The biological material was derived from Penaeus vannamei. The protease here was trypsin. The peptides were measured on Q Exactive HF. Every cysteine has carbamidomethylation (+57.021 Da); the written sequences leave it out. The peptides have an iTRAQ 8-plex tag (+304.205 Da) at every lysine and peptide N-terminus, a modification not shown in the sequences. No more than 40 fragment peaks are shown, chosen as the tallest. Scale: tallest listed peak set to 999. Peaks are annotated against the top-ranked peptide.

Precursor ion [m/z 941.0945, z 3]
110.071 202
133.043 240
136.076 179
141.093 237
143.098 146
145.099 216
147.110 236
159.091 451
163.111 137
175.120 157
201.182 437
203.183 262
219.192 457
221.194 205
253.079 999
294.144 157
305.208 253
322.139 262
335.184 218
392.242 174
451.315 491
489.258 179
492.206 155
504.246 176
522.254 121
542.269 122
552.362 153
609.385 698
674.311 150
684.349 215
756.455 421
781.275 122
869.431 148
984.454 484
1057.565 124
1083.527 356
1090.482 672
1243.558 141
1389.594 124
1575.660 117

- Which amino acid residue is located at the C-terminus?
  K = lysine.

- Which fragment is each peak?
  {"451.315": "y1 +K", "552.362": "y2 +T", "609.385": "y3 +G", "756.455": "y4 +F", "1057.565": "y6 +DW", "392.242": "b1 +S", "684.349": "b3 +YE", "869.431": "b5 +GQ", "984.454": "b6 +D", "1083.527": "b7 +V", "1243.558": "b8 +C", "133.043": "immonium C(cam)", "136.076": "immonium Y", "159.091": "immonium W"}

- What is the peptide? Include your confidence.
    SYEGQDVCCMTEDWFGTK (prob. 99%)

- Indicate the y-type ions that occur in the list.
  y1, y2, y3, y4 and y6.

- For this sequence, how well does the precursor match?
  Error -1.3 ppm vs. calculated m/z 941.0958.

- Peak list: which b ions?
  b1, b3, b5, b6, b7 and b8.

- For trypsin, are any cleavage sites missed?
  The peptide contains none.